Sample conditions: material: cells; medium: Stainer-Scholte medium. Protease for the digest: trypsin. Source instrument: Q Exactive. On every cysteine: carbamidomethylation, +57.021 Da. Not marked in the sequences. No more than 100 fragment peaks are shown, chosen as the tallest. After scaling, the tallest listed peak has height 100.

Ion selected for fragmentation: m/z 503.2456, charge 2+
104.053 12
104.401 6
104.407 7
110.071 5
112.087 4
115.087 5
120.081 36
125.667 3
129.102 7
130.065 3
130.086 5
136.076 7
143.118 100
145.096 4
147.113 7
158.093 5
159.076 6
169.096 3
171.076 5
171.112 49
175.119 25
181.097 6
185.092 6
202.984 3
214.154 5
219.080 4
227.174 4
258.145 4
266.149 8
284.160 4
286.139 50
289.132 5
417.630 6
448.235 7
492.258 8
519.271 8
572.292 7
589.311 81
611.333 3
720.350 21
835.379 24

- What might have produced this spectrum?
  GLDMPSVMR (very high, 99%)

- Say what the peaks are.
  104.05 (immonium M), 112.09 (immonium R-NH3), 143.12 (a2), 158.09 (y1-NH3), 171.11 (b2), 175.12 (y1), 185.09 (int PS), 258.15 (a3), 266.15 (int PSV-H2O), 284.16 (int PSV), 286.14 (b3), 289.13 (y2-NH3), 492.26 (y4), 589.31 (y5), 720.35 (y6), 835.38 (y7)

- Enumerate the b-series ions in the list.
  b2 and b3.